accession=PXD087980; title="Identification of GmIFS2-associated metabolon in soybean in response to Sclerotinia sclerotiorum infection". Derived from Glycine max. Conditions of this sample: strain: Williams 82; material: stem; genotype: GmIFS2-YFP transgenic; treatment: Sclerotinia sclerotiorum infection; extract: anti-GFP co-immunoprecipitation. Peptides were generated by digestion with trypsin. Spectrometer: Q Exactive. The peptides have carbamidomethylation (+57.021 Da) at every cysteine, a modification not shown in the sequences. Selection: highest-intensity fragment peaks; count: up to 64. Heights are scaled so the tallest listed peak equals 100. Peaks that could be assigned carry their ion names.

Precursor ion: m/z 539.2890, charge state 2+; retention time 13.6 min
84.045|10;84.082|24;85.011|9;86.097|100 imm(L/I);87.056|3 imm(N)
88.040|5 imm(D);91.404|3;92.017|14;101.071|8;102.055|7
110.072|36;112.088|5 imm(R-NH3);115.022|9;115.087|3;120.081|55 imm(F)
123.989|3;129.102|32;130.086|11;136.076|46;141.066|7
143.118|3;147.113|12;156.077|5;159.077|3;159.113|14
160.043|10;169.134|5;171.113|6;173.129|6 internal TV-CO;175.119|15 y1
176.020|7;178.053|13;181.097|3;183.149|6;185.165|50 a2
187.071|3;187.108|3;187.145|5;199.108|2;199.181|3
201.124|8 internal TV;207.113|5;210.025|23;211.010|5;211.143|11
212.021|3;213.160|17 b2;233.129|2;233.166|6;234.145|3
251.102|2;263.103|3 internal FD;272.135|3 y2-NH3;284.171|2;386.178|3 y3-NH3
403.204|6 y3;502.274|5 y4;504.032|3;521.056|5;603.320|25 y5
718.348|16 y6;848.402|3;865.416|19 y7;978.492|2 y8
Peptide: VLFDTVNNR
Conf.: 0.99
Mods: none; Monoisotopic mass: 1076.5615 Da; Error: +1.8 ppm; Backbone bonds with an ion: 7 of 8; Stretches of unproven order: none